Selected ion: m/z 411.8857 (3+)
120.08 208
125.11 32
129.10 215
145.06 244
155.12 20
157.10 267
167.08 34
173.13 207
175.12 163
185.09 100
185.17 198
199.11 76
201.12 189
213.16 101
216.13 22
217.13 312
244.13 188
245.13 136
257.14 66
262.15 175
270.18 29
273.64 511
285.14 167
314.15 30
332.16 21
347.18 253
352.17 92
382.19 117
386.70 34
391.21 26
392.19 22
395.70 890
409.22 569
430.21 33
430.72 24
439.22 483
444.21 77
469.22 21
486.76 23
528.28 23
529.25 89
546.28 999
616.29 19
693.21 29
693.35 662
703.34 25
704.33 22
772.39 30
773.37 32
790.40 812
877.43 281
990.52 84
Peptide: SGVLSPFHFSR, 0.99
Modified residues: none; Molecular formula: C57H84N16O15; Backbone bonds with an ion: 9 of 10; Measured neutral mass: 1232.635 Da
Explained peaks:
120.08 208 Imm-F
125.11 32 none
129.10 215 int. GV-CO
145.06 244 b2
155.12 20 none
157.10 267 int. GV
167.08 34 int. SP-H2O
173.13 207 int. LS-CO
175.12 163 y1
185.09 100 int. SP
185.17 198 int. VL-CO
199.11 76 none
201.12 189 int. LS
213.16 101 int. VL
216.13 22 a3
217.13 312 int. PF-CO
244.13 188 b3
245.13 136 int. PF
257.14 66 int. FH-CO
262.15 175 y2
270.18 29 int. GVL
273.64 511 y4++
285.14 167 int. FH
314.15 30 int. SPF-H2O
332.16 21 int. SPF
347.18 253 y5++
352.17 92 none
382.19 117 int. PFH
386.70 34 y6-H2O++
391.21 26 y3-H2O
392.19 22 y3-NH3
395.70 890 y6++
409.22 569 y3
430.21 33 y7-H2O++
430.72 24 none
439.22 483 y7++
444.21 77 none
469.22 21 int. SPFH
486.76 23 none
528.28 23 none
529.25 89 y4-NH3
546.28 999 y4
616.29 19 int. PFHFS
693.21 29 none
693.35 662 y5
703.34 25 none
704.33 22 none
772.39 30 y6-H2O
773.37 32 none
790.40 812 y6
877.43 281 y7
990.52 84 y8

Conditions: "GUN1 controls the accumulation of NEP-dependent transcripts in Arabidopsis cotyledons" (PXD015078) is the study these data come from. Species: Arabidopsis thaliana. Conditions of this sample: strain: Col-0; genotype: wild type; material: seedlings (cotyledons); treatment: none (no lincomycin); time: 6 days after sowing; extract: soluble protein fraction. Enzymatic digestion was performed using trypsin. Data were collected on Q Exactive.